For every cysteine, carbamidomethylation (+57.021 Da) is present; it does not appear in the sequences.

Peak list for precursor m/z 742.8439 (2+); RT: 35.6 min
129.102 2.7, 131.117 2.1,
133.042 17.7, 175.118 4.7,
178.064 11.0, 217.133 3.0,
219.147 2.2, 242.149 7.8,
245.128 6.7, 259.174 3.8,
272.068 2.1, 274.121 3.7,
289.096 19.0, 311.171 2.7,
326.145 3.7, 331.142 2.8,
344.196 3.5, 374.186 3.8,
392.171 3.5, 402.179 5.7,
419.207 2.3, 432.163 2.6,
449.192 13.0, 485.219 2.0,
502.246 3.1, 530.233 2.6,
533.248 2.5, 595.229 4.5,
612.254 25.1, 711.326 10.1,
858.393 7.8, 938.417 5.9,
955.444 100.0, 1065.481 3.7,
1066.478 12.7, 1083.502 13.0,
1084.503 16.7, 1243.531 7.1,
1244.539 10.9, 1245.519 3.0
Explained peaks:
mz,ion
175.118,y1
1083.502,y8
1243.531,y9
242.149,b3
402.179,b4
432.163,y3-H2O
1066.478,y8-NH3
533.248,y8-H2O++
374.186,a4
133.042,imm C(cam)
1084.503,y8 M+1
Candidate sequences:
1) IGACKFVCVDCR - 90%
PTMs: only the fixed ones
Chemical formula: C61H101N19O18S3
Theoretical neutral mass: 1483.6734 Da
Mass error: -0.1 ppm
Intensity explained: 26%
Bond coverage: 3 of 11
Taxon: Saccharomyces cerevisiae
Measured neutral mass: 1483.673 Da

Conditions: Derived from Saccharomyces cerevisiae. The sample: method: Orbitrap Fusion Lumos, C-terminal FLAG tag dataset. Cleaved with trypsin.